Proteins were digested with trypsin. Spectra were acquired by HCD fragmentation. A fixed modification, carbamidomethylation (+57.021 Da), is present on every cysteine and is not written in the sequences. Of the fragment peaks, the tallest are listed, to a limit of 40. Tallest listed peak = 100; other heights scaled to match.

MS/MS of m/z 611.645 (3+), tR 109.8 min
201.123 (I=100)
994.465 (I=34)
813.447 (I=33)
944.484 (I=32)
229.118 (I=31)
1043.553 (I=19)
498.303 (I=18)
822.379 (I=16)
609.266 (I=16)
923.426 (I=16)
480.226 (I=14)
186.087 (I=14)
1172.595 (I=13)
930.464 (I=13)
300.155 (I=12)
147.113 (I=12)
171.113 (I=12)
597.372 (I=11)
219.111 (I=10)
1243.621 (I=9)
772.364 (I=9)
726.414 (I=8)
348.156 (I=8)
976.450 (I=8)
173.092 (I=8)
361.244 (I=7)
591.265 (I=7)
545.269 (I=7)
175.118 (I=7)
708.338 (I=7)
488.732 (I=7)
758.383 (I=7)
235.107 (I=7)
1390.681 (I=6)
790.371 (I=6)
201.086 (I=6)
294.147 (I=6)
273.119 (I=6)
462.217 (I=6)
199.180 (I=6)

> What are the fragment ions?
147.113: y(1) +K
361.244: y(3) +TI
498.303: y(4) +H
597.372: y(5) +V
726.414: y(6) +E
813.447: y(7) +S
944.484: y(8) +M
1043.553: y(9) +V
1172.595: y(10) +E
171.113: b(2) +LG
790.371: b(8)
772.364: b(8)-H2O
273.119: internal-SGQ
300.155: internal-AEV
348.156: internal-FAE

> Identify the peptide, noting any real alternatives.
LGSGQFAEVMSEVHTIK - 99%

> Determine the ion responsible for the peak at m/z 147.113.
Peak at m/z 147.113, assigned y(1): the last residue (K), charge 1+.

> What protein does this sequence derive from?
Predicted exonuclease of the beta-lactamase family (Bd2036, Q6MLH4, Bdellovibrio bacteriovorus), residues 291 to 307.